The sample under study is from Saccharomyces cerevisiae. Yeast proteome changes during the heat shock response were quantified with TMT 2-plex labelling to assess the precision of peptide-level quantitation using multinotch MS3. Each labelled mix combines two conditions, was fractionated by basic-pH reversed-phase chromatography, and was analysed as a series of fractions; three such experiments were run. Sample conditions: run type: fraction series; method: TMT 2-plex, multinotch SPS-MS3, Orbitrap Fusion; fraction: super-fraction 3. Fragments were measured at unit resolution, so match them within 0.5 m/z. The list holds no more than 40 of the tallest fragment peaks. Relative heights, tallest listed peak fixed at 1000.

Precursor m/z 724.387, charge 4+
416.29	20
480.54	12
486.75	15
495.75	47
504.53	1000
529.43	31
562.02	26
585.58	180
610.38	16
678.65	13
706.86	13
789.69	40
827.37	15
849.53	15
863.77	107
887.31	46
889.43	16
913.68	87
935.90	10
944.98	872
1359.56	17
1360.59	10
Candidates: unknown